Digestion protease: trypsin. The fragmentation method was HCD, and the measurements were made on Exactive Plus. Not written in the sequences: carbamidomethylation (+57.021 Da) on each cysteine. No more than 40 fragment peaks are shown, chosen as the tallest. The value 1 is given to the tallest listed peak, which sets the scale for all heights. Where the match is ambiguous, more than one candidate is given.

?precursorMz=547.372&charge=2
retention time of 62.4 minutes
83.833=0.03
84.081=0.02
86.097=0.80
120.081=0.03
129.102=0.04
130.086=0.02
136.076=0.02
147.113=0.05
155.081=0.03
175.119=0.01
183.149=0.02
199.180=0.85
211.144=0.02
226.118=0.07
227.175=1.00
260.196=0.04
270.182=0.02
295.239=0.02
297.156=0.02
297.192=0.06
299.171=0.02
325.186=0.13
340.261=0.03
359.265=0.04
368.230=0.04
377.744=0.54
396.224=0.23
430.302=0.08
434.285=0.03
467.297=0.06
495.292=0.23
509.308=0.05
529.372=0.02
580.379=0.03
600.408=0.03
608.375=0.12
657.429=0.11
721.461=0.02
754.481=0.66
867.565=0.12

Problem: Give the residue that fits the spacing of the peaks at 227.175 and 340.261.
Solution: That is a gap of 113.086, so it matches leucine or isoleucine (L/I) (residue mass 113.084).

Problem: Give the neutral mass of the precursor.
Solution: The m/z less the proton mass (1.00728), all multiplied by 2, is 1092.729 Da.

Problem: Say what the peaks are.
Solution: 84.081: imm K-NH3, 86.097: imm L/I, 129.102: y1-H2O, 130.086: y1-NH3, 147.113: y1, 155.081: PG internal, 183.149: IP-CO internal, 199.180: a2, 211.144: IP internal, 226.118: PGA internal, 227.175: b2, 260.196: y2, 270.182: VAV internal, 299.171: GAVA internal, 325.186: PGAV internal, 340.261: b3, 359.265: y3, 377.744: y8^2, 396.224: PGAVA internal, 430.302: y4, 434.285: y9^2, 495.292: PGAVAV internal, 529.372: y5, 600.408: y6, 657.429: y7, 754.481: y8, 867.565: y9

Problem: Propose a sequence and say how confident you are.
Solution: IIIPGAVAVLK
How sure: near certain

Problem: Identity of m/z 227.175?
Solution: The peak at m/z 227.175 is b2: the first 2 residues (II), charge 1+.